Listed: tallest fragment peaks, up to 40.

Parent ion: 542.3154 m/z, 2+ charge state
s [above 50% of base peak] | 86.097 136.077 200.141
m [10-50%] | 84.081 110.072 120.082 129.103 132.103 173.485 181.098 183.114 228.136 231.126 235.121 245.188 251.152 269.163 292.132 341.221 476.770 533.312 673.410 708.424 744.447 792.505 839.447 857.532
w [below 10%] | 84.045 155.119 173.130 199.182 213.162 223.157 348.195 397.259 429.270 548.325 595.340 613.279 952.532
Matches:
1) YQSPHLLLL	near certain, 99%
Elemental formula: C52H82N12O13
Calculated monoisotopic mass: 1082.6124 Da
Precursor error: +3.5 ppm
Matched intensity: 46%
Cleavages seen: 4 of 8
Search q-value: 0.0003
Residues whose order the peaks leave open: Y1-Q2, S3-H5
Annotation:
imm Q-NH3	84.05
imm L/I	86.10
imm H	110.07
y_1	132.10
imm Y	136.08
internal HL-CO	223.16
internal PH	235.12
y_2	245.19
internal HL	251.15
b_2	292.13
b_8^2	476.77
p-H2O^2	533.31
b_5	613.28
y_7	792.51
b_7	839.45
b_8	952.53
Probably mixed in: NLLAYLKHL [z=2] - b_2 228.14, y_2 269.16, b_3 341.22, y_3 397.26, y_5 673.41, y_6 744.45, y_7 857.53

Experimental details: The biological source of the sample is Homo sapiens. Experimental condition: run type: fraction series; strain: SK-N-MC expressing HLA-A*02:01; material: cells; health: Ewing sarcoma; treatment: interferon gamma; dose: 100 IU/mL; time: 24 h; extract: HLA class I peptides (bb7.2 immunoprecipitation); fraction: 4. Take into account that no protease digestion was applied to these peptides. Acquired on Orbitrap Fusion with HCD.